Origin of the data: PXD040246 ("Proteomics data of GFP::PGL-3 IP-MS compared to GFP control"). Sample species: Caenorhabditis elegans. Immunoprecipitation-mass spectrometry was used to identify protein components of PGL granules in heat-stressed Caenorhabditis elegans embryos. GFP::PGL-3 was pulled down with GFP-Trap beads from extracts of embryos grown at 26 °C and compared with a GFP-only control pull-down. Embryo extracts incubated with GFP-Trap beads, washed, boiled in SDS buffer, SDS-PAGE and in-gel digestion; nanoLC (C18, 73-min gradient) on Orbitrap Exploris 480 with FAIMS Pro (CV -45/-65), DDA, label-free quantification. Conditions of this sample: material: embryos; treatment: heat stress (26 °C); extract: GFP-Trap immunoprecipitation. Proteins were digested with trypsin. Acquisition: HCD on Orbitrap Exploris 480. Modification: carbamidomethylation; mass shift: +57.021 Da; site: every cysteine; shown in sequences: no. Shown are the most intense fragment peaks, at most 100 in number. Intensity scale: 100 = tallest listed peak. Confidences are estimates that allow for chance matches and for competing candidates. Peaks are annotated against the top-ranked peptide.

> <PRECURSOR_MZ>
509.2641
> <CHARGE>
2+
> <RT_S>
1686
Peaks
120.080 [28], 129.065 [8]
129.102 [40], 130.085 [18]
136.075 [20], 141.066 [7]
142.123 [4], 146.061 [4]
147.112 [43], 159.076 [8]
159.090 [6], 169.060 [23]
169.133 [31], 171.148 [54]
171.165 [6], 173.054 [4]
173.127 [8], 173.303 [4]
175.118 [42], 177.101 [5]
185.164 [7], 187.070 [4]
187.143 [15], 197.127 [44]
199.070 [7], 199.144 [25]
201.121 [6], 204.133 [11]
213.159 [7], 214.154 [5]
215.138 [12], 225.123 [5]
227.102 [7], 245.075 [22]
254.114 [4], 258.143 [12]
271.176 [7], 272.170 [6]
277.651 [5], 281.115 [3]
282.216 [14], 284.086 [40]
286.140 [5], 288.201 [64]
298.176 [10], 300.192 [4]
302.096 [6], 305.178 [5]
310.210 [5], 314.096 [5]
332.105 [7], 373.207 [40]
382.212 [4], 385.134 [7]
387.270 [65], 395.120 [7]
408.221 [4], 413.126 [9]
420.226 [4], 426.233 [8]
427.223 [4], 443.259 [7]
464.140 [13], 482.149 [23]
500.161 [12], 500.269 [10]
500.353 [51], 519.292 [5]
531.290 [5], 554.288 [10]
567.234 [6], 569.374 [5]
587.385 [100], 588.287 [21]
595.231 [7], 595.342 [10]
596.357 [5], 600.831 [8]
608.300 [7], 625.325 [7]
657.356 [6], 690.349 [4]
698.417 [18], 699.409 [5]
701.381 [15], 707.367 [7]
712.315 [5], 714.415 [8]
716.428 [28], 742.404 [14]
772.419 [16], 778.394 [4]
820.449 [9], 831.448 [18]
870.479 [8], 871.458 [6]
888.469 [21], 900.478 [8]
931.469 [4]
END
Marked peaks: {"y1": 175.12, "y2": 288.20, "y3": 387.27, "y4": 500.35, "y5": 587.39, "y6": 716.43, "y7": 831.45, "y8": 888.47, "b2": 187.07, "b3": 302.10, "y2-NH3": 271.18, "y5-H2O": 569.37, "y6-H2O": 698.42, "b2-H2O": 169.06, "b3-H2O": 284.09, "b4-H2O": 413.13, "b5-H2O": 500.16, "b7-H2O": 712.32, "a2": 159.08, "int(SLV)": 300.19, "int(DES-H2O)": 314.10, "int(DES)": 332.11}
Candidates, best first:
#1 EGDESLVLR (prob. 99%)
Formula: C42H72N12O17
Explained intensity: 38%
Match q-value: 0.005
Measured neutral mass: 1016.514 Da
Peptide ends: one end was not made by the enzyme
Residues whose order the peaks leave open: none